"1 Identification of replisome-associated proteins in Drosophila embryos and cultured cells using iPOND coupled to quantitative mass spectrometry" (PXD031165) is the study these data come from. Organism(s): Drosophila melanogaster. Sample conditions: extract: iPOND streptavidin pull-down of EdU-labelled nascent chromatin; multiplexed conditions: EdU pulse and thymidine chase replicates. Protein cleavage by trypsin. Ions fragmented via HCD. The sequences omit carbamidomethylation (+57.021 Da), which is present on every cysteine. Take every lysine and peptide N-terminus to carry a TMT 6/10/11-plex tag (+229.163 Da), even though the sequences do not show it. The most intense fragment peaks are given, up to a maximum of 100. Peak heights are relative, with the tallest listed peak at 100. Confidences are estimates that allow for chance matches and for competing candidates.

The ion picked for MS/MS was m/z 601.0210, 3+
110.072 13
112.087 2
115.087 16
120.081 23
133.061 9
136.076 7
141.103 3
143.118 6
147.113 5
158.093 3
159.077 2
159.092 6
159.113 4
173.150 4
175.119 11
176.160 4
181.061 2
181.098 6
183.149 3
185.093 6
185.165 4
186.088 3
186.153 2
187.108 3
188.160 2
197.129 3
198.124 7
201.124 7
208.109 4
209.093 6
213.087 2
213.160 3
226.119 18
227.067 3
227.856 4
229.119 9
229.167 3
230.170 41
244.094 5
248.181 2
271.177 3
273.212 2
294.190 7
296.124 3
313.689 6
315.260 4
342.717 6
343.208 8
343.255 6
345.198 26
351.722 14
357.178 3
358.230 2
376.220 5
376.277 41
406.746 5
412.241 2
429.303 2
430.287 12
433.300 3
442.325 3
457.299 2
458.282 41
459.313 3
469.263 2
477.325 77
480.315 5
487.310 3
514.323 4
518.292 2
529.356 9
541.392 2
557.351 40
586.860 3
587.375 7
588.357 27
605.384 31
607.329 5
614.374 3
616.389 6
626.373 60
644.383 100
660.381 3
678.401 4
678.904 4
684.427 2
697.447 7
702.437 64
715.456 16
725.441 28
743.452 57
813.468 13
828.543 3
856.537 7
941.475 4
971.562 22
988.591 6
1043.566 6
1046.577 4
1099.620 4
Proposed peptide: DLVSVIDQPQTK, firm
Mods: only the fixed ones
Molecular formula: C74[13C]8H139N17[15N]2O25
Precursor mass error: +0.7 ppm
Explained intensity: 75%
Bond coverage: 11 of 11
Protein match: RE12073p (Trabd, Q9VG01)
Protein positions: 211-222
Residues whose order the peaks leave open: none
Interpreted peaks:
int(VS-CO)	159.113
int(LV-CO)	185.165
int(VS)	187.108
int(QP-CO)	198.124
int(ID-CO)	201.124
int(LV)	213.160
int(QP)	226.119
int(ID)	229.119
whole tag	230.170
int(DQ)	244.094
y3-H2O^2+	294.190
y4-H2O^2+	342.717
y4-NH3^2+	343.208
b1	345.198
y4^2+	351.722
int(IDQ)	357.178
y1	376.277
y5-H2O^2+	406.746
a2	430.287
b2	458.282
y2-H2O	459.313
y2	477.325
a3	529.356
b3	557.351
y3-H2O	587.375
y3-NH3	588.357
y3	605.384
a4	616.389
b4-H2O	626.373
b4	644.383
y4-H2O	684.427
y4	702.437
a5	715.456
b5-H2O	725.441
b5	743.452
y5-NH3	813.468
a6	828.543
b6	856.537
b7	971.562
b8	1099.620